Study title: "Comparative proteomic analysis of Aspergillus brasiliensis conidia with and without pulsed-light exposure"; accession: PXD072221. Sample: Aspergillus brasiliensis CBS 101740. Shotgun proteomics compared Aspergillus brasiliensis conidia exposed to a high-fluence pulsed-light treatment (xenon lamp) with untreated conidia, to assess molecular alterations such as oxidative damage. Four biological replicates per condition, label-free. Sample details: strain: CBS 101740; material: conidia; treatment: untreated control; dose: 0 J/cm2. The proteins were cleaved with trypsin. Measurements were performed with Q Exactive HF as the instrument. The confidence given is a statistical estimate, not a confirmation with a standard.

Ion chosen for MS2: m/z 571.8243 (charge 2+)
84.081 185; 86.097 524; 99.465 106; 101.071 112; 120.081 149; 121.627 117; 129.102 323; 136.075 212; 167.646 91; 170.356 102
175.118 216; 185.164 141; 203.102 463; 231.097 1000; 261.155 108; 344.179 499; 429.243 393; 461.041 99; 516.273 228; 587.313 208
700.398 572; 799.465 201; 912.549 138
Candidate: TELVIASPAGGK
Posterior probability: 99%
Modified residues: none
Formula: C50H87N13O17
Precursor error: -0.2 ppm
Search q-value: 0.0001
Species: Aspergillus brasiliensis
Stretches of unproven order: T1-E2, P8-A9, G10-K12
Fragment annotation:
231.097 b2
700.398 y8
86.097 immonium L/I
344.179 b3
203.102 a2
429.243 y5
129.102 y1-H2O
516.273 y6
587.313 y7
799.465 y9
84.081 immonium K-NH3
912.549 y10
261.155 y3